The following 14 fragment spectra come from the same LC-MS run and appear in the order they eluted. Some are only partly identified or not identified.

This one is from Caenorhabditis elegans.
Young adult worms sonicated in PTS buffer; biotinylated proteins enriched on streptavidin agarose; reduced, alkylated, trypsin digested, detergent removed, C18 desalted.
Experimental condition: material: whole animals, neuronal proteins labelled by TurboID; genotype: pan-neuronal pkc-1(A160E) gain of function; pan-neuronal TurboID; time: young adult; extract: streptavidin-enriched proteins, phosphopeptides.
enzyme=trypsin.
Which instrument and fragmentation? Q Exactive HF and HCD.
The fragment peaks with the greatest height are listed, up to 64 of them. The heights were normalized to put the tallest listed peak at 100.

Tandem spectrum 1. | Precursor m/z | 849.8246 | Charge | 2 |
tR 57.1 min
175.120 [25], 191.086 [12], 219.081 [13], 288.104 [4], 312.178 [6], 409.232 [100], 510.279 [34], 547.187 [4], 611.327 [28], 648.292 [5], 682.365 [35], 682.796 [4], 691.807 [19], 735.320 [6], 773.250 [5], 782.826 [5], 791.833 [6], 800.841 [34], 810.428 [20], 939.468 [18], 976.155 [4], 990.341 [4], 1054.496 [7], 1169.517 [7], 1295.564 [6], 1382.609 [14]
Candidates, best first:
- MSSGS(+79.97)DDEQATTPHR 0.90
- MSS(+79.97)GSDDEQATTPHR 0.10
The site of the modification is ambiguous.
Interpreted peaks (first sequence): y3 409.232, y6 682.365, y4 510.279, precursor-H3PO4++ 800.841, y5 611.327, y1 175.120, y7 810.428, y13-H3PO4++ 691.807, y8 939.468, y13-H3PO4 1382.609, b2 219.081, a2 191.086, y9 1054.496, y10 1169.517, y12-H3PO4 1295.564, y2 312.178, y14-H3PO4++ 735.320, y12-H3PO4++ 648.292, b3-H2O 288.104, b10-H3PO4 990.341, b6-H3PO4 547.187

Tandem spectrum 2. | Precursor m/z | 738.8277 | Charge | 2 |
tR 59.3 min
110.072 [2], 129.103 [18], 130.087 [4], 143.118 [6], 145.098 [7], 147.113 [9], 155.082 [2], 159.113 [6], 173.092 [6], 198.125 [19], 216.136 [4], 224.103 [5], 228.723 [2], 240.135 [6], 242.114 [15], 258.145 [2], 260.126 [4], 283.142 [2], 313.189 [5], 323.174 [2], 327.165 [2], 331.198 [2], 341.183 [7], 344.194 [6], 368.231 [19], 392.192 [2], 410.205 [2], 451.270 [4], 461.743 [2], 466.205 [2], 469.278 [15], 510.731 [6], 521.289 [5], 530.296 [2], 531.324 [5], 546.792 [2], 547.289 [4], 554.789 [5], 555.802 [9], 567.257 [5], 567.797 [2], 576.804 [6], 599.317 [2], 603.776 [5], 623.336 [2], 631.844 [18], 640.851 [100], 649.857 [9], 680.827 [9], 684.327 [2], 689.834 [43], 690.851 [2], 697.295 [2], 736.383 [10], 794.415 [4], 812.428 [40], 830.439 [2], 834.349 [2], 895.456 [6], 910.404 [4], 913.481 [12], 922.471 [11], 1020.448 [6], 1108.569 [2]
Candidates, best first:
- GIS(+79.97)KTPS(+79.97)DRVEK 0.90
Interpreted peaks: precursor-H3PO4++ 689.834, y7-H3PO4 812.428, b4-H3PO4 368.231, y1-H2O 129.103, b5-H3PO4 469.278, y8-H3PO4 913.481, y1 147.113, a2 143.118, b3-H3PO4 240.135, y9-H3PO4++ 521.289, y4 531.324, b5 567.257, y1-NH3 130.087, y7 910.404, y2-H2O 258.145, b4 466.205

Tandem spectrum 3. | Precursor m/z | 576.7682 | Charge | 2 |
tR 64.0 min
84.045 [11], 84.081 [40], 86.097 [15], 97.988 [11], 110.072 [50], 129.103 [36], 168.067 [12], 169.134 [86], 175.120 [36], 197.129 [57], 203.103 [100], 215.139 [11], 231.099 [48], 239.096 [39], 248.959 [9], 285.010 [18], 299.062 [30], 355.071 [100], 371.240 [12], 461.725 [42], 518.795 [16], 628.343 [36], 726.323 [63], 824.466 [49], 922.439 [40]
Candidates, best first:
- TEPVSTS(+79.97)PVR 0.60
- TEPVS(+79.97)TSPVR 0.20
- TEPVST(+79.97)SPVR 0.05
The site of the modification is ambiguous.
Interpreted peaks (first sequence): a2 203.103, int(PV-CO) 169.134, y6 726.323, int(PV) 197.129, y8-H3PO4 824.466, b2 231.099, y8++ 461.725, y8 922.439, y1 175.120, y6-H3PO4 628.343, y3 371.240, imm. E-H2O 84.045

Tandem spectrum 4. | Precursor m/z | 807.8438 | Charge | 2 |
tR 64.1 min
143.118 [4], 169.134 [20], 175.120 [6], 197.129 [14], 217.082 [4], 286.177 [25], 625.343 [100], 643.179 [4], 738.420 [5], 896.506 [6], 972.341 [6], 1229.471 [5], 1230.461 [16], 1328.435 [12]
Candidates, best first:
- TDS(+79.97)GDYGTLPPQQR 0.45
- TDSGDY(+79.97)GTLPPQQR 0.35
- T(+79.97)DSGDYGTLPPQQR 0.05
The site of the modification is ambiguous.
Interpreted peaks (first sequence): y5 625.343, b9-H2O 972.341, y8 896.506, y1 175.120, y6 738.420, b2 217.082

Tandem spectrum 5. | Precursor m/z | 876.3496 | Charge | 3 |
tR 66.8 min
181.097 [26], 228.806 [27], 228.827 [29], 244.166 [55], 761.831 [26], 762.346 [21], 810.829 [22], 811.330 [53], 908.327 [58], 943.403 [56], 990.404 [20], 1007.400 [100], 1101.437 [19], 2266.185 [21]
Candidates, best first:
- KM(+15.99)EDSEDGVPTYC(+57.02)SNDM(+15.99)KPS(+79.97)PK 0.45
- KM(+15.99)EDSEDGVPTYC(+57.02)S(+79.97)NDM(+15.99)KPSPK 0.05
- KM(+15.99)EDSEDGVPT(+79.97)YC(+57.02)SNDM(+15.99)KPSPK 0.05
The site of the modification is ambiguous.
Interpreted peaks (first sequence): b9 1007.400, b8 908.327, b9-CH4SO 943.403, y2 244.166, y13-H3PO4++ 761.831, y13++ 810.829

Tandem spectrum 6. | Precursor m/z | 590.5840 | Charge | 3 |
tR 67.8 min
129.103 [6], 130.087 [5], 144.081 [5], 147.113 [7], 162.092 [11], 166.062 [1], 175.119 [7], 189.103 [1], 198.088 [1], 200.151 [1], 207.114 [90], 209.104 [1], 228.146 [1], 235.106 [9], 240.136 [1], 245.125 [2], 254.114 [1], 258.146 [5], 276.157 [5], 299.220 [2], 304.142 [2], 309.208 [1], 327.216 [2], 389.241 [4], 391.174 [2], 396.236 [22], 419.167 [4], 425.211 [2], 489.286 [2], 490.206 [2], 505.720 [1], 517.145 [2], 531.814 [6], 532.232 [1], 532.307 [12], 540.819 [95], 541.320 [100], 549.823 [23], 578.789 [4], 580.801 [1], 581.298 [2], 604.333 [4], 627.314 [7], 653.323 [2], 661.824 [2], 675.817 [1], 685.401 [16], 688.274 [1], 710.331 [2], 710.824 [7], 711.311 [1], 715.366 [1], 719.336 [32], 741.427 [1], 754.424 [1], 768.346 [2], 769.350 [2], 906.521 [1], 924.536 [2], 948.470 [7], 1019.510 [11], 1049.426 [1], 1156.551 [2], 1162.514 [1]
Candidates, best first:
- SFDS(+79.97)PHASEQSQIEK 0.99
Interpreted peaks: a2 207.114, y13-H3PO4++ 719.336, y9 1019.510, b2 235.106, y8 948.470, y1 147.113, y11++ 627.314, y1-H2O 129.103, y2-H2O 258.146, y1-NH3 130.087, y2 276.157, y5 604.333, y3 389.241, y10++ 578.789, y12-H3PO4++ 661.824, int(DS(+79.97)PH) 517.145, y6-NH3 715.366

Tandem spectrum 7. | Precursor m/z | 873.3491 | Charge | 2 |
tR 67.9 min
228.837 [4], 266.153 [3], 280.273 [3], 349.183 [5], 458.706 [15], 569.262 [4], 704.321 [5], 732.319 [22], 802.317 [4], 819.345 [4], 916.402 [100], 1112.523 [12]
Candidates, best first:
- YSSES(+79.97)PVPPEEDSSR 0.70
- YSS(+79.97)ESPVPPEEDSSR 0.10
- YS(+79.97)SESPVPPEEDSSR 0.10
The site of the modification is ambiguous.
Interpreted peaks (first sequence): y8 916.402, b7-H3PO4 732.319, y8++ 458.706, y10 1112.523, y3 349.183, y7 819.345, y7-NH3 802.317

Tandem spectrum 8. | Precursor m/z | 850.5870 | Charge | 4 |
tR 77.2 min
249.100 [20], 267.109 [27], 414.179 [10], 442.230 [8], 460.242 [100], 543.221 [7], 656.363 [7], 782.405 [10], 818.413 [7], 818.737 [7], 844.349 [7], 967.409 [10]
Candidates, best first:
- EHFEPEDDHSHVVESQEYS(+79.97)ASGS(+79.97)PVPSEK 0.20
- EHFEPEDDHSHVVES(+79.97)QEYSASGS(+79.97)PVPSEK 0.20
- EHFEPEDDHSHVVESQEY(+79.97)SASGS(+79.97)PVPSEK 0.15
- EHFEPEDDHS(+79.97)HVVESQEYSASGS(+79.97)PVPSEK 0.15
The site of the modification is ambiguous.
Interpreted peaks (first sequence): y4 460.242, b2 267.109, b2-H2O 249.100, b3 414.179, y8-H3PO4 782.405, y9 967.409, y4-H2O 442.230, b4 543.221, y6 656.363, b14++ 844.349

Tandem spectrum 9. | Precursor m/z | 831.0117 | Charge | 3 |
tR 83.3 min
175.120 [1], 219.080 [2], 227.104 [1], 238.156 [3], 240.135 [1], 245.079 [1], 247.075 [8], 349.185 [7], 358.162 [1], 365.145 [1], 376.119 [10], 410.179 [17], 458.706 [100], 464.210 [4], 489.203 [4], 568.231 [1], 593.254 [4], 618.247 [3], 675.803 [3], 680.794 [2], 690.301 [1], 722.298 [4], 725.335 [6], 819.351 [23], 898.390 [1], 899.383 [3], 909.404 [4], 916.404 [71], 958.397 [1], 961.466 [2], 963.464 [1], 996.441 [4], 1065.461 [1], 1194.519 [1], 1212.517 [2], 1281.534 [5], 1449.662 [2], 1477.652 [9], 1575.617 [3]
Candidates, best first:
- MDELEKYSSES(+79.97)PVPPEEDSSR 0.95
- MDELEKYSS(+79.97)ESPVPPEEDSSR 0.05
The site of the modification is ambiguous.
Interpreted peaks (first sequence): y8++ 458.706, y8 916.404, y7 819.351, y7++ 410.179, b3 376.119, b13-H3PO4 1477.652, b2 247.075, y3 349.185, b11-H3PO4 1281.534, y5 593.254, b7 909.404, y6 722.298, y4 464.210, b8 996.441, b4 489.203, b5 618.247, y8-NH3 899.383, b10 1212.517, a2 219.080, int(PE) 227.104, y8-H2O 898.390, int(DE) 245.079, int(DEL) 358.162, b9-H2O 1065.461, y1 175.120

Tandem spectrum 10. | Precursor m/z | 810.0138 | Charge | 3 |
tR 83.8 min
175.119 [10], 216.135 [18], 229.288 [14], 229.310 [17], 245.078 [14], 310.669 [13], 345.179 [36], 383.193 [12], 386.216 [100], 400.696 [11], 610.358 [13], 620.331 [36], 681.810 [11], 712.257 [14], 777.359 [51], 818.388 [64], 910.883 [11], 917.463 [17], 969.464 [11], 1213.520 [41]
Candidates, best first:
- (-17.03)-QALSKVEDDEDEAVES(+79.97)PHPNR 0.99
Interpreted peaks: y3 386.216, y7-H3PO4 818.388, precursor-H3PO4+++ 777.359, b11 1213.520, y5 620.331, y6-H3PO4++ 345.179, int(SK) 216.135, y8-H3PO4 917.463, int(ED) 245.078, y5++ 310.669, b6 610.358, b4 383.193, b9 969.464, y1 175.119

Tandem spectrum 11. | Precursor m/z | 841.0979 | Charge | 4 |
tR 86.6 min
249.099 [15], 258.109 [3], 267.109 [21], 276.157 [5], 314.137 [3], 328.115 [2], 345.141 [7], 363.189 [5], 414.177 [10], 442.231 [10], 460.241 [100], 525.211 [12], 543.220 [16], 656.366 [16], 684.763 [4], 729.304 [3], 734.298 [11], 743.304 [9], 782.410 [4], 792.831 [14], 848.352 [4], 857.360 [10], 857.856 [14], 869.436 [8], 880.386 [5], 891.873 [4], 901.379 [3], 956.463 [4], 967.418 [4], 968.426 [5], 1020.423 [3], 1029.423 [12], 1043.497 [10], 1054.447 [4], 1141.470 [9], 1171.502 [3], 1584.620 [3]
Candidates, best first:
- EHFEPEDDHSYVVESQEYSSSGS(+79.97)PVPSEK 0.98
Interpreted peaks: y4 460.241, b2 267.109, y6 656.366, b4 543.220, b2-H2O 249.099, b13++ 792.831, b14++ iso1 857.856, b17++ 1029.423, b4-H2O 525.211, b12-H2O++ 734.298, y4-H2O 442.231, b14++ 857.360, y11-H3PO4 1043.497, b3 414.177, b12++ 743.304, y11 1141.470, y9-H3PO4 869.436, int(ESQ) 345.141, y8 880.386, y3 363.189, y2 276.157, y10 1054.447, b11-H2O++ 684.763, y8-H3PO4 782.410, y9 967.418, b15-H2O++ 891.873, b14-H2O++ 848.352, y10-H3PO4 956.463, int(QE) 258.109, b17-H2O++ 1020.423, int(PSE) 314.137

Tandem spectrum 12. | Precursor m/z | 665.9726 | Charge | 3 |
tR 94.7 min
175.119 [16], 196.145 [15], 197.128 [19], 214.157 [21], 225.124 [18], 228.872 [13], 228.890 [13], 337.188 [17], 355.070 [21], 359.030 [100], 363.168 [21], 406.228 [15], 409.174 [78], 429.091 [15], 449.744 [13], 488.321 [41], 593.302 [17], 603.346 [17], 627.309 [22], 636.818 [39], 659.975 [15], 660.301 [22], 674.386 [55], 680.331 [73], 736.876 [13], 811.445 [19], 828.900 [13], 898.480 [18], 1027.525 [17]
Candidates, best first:
- QLS(+79.97)DLSSSAESHADTVIR 0.99
Interpreted peaks: y13++ 680.331, y6 674.386, y4 488.321, y12++ 636.818, precursor-NH3+++ 660.301, a2 214.157, y7 811.445, b2-NH3 225.124, y8 898.480, y5 603.346, y11++ 593.302, y9 1027.525, y1 175.119, y7++ 406.228, precursor-H2O+++ 659.975, y8++ 449.744, y16-H3PO4++ 828.900, y14++ 736.876

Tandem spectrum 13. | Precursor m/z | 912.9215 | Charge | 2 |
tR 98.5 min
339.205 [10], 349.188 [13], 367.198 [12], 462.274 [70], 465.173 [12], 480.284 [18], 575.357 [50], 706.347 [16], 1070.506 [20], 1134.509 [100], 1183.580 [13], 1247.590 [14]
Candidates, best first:
- SS(+79.97)PLLIPSEDPVM(+15.99)ESK 0.80
- S(+79.97)SPLLIPSEDPVM(+15.99)ESK 0.10
The site of the modification is ambiguous.
Interpreted peaks (first sequence): y10 1134.509, y10-CH4SO 1070.506, b5-H3PO4 480.284, y6 706.347, y11 1247.590, y11-CH4SO 1183.580, b4 465.173, b4-H3PO4 367.198

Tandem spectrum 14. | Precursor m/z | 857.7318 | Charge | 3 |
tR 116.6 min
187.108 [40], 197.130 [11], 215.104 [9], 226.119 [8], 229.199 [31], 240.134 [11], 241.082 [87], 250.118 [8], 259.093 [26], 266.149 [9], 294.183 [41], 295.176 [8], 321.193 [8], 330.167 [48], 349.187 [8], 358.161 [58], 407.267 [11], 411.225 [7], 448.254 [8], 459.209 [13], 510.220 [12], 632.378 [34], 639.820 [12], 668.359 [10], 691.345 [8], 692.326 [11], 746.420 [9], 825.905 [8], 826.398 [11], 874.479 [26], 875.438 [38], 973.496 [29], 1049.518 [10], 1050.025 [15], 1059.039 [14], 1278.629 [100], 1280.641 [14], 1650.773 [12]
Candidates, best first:
- (+42.01)-TDVTS(+79.97)PVVDEKPC(+57.02)FGANPQIFK 0.99
Interpreted peaks: y11 1278.629, b2-H2O 241.082, b3 358.161, a3 330.167, y2 294.183, int(DV-CO) 187.108, y15++ 875.438, y5 632.378, y17++ 973.496, b2 259.093, y8 874.479, b4 459.209, y11++ 639.820, int(PV) 197.130, y3 407.267, int(PVVDEK) 668.359, y6 746.420, int(DV) 215.104, y14++ 825.905, int(PQ) 226.119, int(PVVD) 411.225